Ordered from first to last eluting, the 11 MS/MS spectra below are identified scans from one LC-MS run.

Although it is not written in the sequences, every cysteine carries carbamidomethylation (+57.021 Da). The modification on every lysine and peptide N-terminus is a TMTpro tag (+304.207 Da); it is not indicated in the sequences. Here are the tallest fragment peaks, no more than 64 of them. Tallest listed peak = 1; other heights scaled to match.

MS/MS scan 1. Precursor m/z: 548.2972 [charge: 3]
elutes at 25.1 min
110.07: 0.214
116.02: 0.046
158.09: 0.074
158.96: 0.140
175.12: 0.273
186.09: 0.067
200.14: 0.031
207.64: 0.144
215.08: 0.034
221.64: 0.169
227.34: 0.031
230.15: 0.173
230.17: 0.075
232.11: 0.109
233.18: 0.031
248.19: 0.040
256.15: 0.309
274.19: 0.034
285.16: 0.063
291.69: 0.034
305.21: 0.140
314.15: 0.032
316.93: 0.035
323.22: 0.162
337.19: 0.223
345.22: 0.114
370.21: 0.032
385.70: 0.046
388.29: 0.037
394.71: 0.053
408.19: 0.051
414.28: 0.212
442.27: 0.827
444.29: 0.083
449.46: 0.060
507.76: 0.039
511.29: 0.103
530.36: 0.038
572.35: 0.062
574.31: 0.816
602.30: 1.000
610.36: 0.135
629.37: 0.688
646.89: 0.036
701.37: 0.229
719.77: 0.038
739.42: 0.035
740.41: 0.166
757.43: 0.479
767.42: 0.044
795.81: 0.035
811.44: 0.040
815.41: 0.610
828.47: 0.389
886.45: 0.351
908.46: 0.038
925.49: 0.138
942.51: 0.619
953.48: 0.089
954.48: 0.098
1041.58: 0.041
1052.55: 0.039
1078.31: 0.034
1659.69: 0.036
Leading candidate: HCVNAQGQVAVR
Certainty: very strong, 99%
Matched peaks: y1 (175.12) | y2 (274.19) | y3 (345.22) | y4 (444.29) | y5 (572.35) | y6 (629.37) | y7 (757.43) | y8 (828.47) | y9 (942.51) | y10 (1041.58) | b1 (442.27) | b1++ (221.64) | b2 (602.30) | b3 (701.37) | b4 (815.41) | b5 (886.45) | b6++ (507.76) | y1-NH3 (158.09) | y7-NH3 (740.41) | y8-NH3 (811.44) | y9-NH3 (925.49) | a1 (414.28) | a2 (574.31) | int NA (186.09) | int VNA (285.16) | int NAQ (314.15) | imm H (110.07) | whole tag (305.21)

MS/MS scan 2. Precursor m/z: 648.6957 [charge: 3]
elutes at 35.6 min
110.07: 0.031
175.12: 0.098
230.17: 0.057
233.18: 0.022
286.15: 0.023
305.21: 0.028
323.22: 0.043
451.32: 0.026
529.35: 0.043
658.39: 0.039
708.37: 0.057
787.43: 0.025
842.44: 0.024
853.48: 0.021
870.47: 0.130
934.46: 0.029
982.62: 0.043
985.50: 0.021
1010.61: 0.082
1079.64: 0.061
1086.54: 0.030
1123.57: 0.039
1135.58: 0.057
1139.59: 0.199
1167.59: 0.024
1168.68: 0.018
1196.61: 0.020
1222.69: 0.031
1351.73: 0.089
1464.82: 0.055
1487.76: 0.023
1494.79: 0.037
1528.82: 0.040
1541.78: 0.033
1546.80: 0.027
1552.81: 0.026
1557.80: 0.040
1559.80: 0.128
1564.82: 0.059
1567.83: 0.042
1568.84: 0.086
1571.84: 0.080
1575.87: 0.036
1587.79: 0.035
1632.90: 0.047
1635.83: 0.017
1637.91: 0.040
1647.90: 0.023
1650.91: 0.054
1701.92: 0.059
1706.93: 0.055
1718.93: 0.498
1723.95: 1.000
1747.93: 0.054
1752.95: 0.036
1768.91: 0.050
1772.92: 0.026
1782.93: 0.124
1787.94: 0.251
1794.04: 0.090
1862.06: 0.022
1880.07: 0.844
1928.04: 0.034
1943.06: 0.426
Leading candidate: GKTDM(+15.99)EEIIQR
Certainty: strong, 90%
Matched peaks: y1 (175.12) | y4 (529.35) | y5 (658.39) | y6 (787.43) | y7 (934.46) | b4 (1010.61) | b7++ (708.37) | b8 (1528.82) | y2-NH3 (286.15) | y7-CH4SO (870.47) | y8-CH4SO (985.50) | y9-CH4SO (1086.54) | y10-H2O (1564.82) | b6-CH4SO (1222.69) | b7-CH4SO (1351.73) | b8-CH4SO (1464.82) | a4 (982.62) | whole tag (305.21)

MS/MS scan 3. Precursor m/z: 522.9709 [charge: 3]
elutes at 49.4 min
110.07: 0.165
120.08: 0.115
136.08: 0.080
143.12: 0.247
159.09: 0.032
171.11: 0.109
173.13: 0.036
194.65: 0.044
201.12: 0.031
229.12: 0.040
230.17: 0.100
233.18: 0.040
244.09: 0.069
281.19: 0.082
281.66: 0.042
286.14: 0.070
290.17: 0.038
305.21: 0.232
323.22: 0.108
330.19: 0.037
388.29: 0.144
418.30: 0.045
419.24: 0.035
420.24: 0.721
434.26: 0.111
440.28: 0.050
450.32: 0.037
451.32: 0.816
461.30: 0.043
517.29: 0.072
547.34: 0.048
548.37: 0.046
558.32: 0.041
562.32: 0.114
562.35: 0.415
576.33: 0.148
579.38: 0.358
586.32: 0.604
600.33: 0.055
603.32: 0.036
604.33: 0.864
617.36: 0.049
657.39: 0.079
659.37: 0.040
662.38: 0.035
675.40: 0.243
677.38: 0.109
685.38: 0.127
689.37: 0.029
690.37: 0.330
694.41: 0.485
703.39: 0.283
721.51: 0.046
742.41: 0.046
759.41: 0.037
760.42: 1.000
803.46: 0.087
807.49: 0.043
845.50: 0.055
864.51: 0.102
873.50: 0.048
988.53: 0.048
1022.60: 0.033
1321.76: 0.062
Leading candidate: DPSVGLDQK
Certainty: very strong, 99%
Matched peaks: y1 (451.32) | y2 (579.38) | y3 (694.41) | y4 (807.49) | y5 (864.51) | b1 (420.24) | b2 (517.29) | b3 (604.33) | b4 (703.39) | b5 (760.42) | b6 (873.50) | b7 (988.53) | y2-NH3 (562.35) | y3-NH3 (677.38) | b3-H2O (586.32) | b4-H2O (685.38) | b5-H2O (742.41) | a3 (576.33) | a4 (675.40) | a6 (845.50) | int GL-CO (143.12) | int GL (171.11) | int LD-CO (201.12) | int LD (229.12) | int DQ (244.09) | int GLD (286.14) | whole tag (305.21)

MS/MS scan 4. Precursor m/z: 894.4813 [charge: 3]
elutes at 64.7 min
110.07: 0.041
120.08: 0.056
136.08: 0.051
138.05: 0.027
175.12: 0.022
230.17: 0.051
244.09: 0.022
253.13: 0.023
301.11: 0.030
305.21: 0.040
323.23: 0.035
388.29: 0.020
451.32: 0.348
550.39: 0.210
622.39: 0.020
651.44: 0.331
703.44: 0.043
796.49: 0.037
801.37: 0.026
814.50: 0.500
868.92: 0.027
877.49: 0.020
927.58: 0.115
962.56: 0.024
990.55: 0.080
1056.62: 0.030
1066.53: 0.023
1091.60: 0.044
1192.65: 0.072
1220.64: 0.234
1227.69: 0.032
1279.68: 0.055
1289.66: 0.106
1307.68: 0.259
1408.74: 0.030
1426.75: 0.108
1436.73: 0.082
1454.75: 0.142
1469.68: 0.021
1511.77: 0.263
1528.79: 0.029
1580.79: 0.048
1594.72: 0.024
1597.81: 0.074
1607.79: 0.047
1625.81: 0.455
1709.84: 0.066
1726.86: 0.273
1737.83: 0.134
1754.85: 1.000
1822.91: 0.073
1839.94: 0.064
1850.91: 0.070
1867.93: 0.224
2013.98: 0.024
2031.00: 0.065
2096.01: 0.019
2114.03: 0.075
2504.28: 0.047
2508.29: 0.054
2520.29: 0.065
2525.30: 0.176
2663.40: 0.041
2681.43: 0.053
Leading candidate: RLEASETESFGNEIYTVK
Certainty: very strong, 99%
Matched peaks: y1 (451.32) | y2 (550.39) | y3 (651.44) | y4 (814.50) | y5 (927.58) | y6 (1056.62) | y8 (1227.69) | b3 (703.44) | b6 (990.55) | b7 (1091.60) | b8 (1220.64) | b9 (1307.68) | b10 (1454.75) | b11 (1511.77) | b12 (1625.81) | b13 (1754.85) | b14 (1867.93) | b15 (2031.00) | b16++ (1066.53) | y4-H2O (796.49) | b9-H2O (1289.66) | b10-H2O (1436.73) | b12-H2O (1607.79) | b13-NH3 (1737.83) | b13-H2O++ (868.92) | b14-NH3 (1850.91) | b15-NH3 (2013.98) | b16-H2O (2114.03) | a6 (962.56) | a8 (1192.65) | a9 (1279.68) | a10 (1426.75) | a12 (1597.81) | a13 (1726.86) | a14 (1839.94) | parent (2681.43) | int NE (244.09) | int GNE (301.11) | imm F (120.08) | imm Y (136.08) | whole tag (305.21)

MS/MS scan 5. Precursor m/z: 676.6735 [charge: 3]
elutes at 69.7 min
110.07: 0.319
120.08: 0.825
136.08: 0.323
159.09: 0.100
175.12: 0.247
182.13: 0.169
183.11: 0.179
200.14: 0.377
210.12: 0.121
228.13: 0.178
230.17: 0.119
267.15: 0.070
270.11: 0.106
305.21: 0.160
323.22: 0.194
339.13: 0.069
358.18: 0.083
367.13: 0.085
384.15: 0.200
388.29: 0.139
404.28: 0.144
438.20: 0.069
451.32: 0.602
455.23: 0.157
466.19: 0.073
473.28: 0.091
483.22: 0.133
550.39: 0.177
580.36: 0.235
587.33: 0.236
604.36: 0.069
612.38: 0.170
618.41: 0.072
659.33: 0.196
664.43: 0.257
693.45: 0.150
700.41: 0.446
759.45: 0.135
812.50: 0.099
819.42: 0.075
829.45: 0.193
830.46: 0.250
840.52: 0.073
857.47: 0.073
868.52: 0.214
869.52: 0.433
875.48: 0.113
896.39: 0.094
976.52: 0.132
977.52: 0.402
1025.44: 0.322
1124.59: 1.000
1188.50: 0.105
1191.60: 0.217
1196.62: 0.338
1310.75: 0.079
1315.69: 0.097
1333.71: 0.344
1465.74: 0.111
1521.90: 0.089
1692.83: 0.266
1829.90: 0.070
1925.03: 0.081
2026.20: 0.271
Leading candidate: VCGCDEYFLEK
Certainty: very strong, 99%
Matched peaks: y1 (451.32) | y2 (580.36) | y3 (693.45) | y4 (840.52) | b1 (404.28) | b5 (896.39) | b6 (1025.44) | b7 (1188.50) | imm F (120.08) | imm Y (136.08) | whole tag (305.21)

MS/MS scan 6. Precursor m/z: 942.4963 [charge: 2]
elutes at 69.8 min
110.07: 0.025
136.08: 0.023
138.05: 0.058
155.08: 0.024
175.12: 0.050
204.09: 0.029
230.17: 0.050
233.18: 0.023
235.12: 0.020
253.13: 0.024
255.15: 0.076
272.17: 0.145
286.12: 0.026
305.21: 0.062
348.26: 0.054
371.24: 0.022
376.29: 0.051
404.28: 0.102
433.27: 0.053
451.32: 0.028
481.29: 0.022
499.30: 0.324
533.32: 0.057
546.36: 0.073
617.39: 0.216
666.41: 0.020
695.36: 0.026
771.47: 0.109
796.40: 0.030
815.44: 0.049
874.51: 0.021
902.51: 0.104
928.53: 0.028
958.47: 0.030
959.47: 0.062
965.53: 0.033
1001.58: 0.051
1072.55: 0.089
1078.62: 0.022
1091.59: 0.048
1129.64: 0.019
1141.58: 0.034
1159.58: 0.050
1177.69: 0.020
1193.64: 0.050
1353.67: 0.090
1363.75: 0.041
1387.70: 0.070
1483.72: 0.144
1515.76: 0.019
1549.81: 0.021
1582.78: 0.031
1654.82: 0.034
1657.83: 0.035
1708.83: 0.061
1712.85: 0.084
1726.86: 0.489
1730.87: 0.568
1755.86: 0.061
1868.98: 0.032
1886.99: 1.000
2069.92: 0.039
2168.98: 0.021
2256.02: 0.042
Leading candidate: VECTYISIDQVPR
Certainty: very strong, 99%
Matched peaks: y1 (175.12) | y2 (272.17) | y3 (371.24) | y4 (499.30) | b1 (404.28) | b2 (533.32) | y2-NH3 (255.15) | y4-H2O (481.29) | a1 (376.29) | imm Y (136.08) | whole tag (305.21)

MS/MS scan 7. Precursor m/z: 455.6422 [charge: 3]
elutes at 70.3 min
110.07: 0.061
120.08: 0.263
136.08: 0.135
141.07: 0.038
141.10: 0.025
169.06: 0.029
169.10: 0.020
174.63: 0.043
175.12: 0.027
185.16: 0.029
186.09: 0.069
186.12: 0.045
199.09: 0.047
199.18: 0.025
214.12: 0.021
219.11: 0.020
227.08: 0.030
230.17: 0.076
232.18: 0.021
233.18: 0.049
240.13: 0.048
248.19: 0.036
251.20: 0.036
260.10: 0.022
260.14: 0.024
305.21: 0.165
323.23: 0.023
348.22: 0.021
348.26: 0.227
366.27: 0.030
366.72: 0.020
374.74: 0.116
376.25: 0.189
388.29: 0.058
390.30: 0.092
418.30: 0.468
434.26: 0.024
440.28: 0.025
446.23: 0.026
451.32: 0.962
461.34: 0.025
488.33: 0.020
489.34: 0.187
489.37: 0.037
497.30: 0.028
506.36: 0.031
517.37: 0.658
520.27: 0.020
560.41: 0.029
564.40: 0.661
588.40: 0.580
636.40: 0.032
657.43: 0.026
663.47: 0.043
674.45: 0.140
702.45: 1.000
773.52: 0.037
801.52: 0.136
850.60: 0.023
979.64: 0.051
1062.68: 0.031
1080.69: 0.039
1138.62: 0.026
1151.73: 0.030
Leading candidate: LVANVLK
Certainty: very strong, 98%
Matched peaks: y1 (451.32) | y2 (564.40) | y3 (663.47) | b1 (418.30) | b2 (517.37) | b3 (588.40) | b4 (702.45) | b5 (801.52) | a1 (390.30) | a2 (489.37) | a3 (560.41) | a4 (674.45) | a5 (773.52) | int AN (186.09) | int NV-CO (186.12) | int NV (214.12) | whole tag (305.21)

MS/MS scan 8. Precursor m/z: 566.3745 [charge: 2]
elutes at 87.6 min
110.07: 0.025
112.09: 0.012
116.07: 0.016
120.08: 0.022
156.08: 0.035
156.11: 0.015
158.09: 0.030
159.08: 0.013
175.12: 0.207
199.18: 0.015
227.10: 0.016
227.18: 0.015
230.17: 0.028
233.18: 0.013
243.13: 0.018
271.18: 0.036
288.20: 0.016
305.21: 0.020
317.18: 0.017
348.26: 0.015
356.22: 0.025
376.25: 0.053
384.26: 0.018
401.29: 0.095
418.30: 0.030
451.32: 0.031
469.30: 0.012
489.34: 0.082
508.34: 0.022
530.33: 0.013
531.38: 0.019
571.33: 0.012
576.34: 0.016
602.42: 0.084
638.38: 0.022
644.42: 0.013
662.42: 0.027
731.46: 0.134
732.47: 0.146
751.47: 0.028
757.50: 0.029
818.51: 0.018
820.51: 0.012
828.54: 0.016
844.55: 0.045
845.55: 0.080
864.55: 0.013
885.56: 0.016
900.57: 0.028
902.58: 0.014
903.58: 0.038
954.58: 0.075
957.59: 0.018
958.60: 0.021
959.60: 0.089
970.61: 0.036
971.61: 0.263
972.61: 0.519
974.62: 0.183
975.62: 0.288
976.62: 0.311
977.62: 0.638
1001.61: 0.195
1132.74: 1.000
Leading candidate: ALLELLR
Certainty: very strong, 99%
Matched peaks: y1 (175.12) | y2 (288.20) | y3 (401.29) | y4 (530.33) | b1 (376.25) | b2 (489.34) | b3 (602.42) | b4 (731.46) | b5 (844.55) | y1-NH3 (158.09) | y2-NH3 (271.18) | y3-NH3 (384.26) | a1 (348.26) | imm R-NH3 (112.09) | whole tag (305.21)

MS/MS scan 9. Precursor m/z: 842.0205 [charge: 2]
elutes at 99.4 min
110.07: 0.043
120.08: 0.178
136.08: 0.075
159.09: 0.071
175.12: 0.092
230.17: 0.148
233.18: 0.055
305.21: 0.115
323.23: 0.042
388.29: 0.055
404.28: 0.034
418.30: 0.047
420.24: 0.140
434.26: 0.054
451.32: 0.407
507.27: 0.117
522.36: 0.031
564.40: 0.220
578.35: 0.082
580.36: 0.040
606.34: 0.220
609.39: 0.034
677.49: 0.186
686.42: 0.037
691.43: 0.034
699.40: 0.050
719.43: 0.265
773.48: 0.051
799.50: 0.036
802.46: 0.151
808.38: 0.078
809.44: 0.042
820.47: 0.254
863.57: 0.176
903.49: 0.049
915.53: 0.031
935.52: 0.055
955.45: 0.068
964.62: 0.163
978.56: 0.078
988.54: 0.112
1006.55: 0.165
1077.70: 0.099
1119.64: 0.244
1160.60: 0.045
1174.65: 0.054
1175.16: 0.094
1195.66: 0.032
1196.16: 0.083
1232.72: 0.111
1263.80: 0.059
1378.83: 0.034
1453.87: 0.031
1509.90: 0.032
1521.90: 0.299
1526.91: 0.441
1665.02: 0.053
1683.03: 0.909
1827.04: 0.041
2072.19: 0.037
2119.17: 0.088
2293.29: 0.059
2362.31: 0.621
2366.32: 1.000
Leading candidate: DSVLTWLLK
Certainty: very strong, 99%
Matched peaks: y1 (451.32) | y2 (564.40) | y3 (677.49) | y4 (863.57) | y5 (964.62) | y6 (1077.70) | y8 (1263.80) | b1 (420.24) | b2 (507.27) | b3 (606.34) | b4 (719.43) | b5 (820.47) | b6 (1006.55) | b7 (1119.64) | b8 (1232.72) | b5-H2O (802.46) | b6-H2O (988.54) | a3 (578.35) | a4 (691.43) | a6 (978.56) | parent (1683.03) | imm W (159.09) | whole tag (305.21)

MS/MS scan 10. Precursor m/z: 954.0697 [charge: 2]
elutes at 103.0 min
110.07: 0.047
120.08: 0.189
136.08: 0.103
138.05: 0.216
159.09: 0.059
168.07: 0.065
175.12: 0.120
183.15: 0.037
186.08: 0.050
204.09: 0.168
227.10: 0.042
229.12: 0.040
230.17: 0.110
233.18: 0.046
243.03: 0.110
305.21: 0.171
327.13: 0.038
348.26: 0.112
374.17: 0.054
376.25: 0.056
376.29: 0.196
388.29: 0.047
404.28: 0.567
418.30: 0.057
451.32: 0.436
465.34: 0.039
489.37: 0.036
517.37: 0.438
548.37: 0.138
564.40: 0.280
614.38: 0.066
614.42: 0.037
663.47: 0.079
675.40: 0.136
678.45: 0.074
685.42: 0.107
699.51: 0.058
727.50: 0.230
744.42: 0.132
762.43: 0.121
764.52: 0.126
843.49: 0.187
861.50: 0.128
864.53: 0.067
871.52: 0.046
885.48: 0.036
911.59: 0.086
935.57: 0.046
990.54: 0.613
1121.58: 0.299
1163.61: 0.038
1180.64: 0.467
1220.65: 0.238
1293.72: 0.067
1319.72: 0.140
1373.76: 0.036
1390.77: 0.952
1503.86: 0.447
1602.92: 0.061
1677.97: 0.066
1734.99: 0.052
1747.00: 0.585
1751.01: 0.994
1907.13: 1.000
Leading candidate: VLPIPEFYVGSILR
Certainty: strong, 90%
Matched peaks: y1 (175.12) | y10 (1180.64) | y11 (1293.72) | y12 (1390.77) | y13 (1503.86) | b1 (404.28) | b2 (517.37) | b3 (614.42) | b4 (727.50) | y10-NH3 (1163.61) | y12-NH3 (1373.76) | a1 (376.29) | a2 (489.37) | a4 (699.51) | parent (1907.13) | int PEF (374.17) | imm F (120.08) | imm Y (136.08) | whole tag (305.21)

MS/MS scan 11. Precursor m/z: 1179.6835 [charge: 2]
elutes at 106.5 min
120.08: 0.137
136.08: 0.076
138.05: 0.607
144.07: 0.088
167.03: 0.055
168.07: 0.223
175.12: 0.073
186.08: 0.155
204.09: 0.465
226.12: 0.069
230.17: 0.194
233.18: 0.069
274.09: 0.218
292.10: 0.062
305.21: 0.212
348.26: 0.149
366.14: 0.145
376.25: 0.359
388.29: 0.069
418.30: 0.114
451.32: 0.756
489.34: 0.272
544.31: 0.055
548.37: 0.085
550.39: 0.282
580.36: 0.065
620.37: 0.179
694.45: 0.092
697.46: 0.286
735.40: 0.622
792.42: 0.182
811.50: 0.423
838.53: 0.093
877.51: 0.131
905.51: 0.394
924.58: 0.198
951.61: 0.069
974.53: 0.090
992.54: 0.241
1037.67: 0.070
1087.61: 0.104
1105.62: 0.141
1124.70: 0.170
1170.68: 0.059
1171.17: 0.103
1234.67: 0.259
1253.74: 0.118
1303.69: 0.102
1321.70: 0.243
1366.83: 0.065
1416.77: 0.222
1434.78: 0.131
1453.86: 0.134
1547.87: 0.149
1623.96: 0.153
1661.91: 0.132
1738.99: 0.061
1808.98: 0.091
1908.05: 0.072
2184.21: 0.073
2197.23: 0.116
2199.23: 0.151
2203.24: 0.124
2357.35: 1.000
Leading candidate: ALMDGLSLESLLNFVK
Certainty: very strong, 99%
Matched peaks: y1 (451.32) | y2 (550.39) | y3 (697.46) | y4 (811.50) | y5 (924.58) | y6 (1037.67) | y7 (1124.70) | y8 (1253.74) | y9 (1366.83) | y10 (1453.86) | y12 (1623.96) | y13 (1738.99) | b1 (376.25) | b2 (489.34) | b3 (620.37) | b4 (735.40) | b5 (792.42) | b6 (905.51) | b7 (992.54) | b8 (1105.62) | b9 (1234.67) | b10 (1321.70) | b11 (1434.78) | b12 (1547.87) | b13 (1661.91) | b14 (1808.98) | b15 (1908.05) | b7-H2O (974.53) | b8-H2O (1087.61) | b10-H2O (1303.69) | b11-H2O (1416.77) | a1 (348.26) | a6 (877.51) | parent-H2O++ (1170.68) | parent-NH3++ (1171.17) | imm F (120.08) | whole tag (305.21)

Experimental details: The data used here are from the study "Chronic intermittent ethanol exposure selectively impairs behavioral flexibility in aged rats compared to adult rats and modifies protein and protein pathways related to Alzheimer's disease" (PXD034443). The sample was obtained from Rattus norvegicus. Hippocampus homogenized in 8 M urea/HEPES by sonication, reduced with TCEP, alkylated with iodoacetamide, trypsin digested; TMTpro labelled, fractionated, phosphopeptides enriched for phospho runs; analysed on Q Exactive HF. Sample details: material: hippocampus; time: young adult (8 weeks old at start); tmt mix: ethanol gavage and water gavage rats; fraction: 21. The proteins were cleaved with trypsin. Tandem mass spectra were obtained on Q Exactive HF.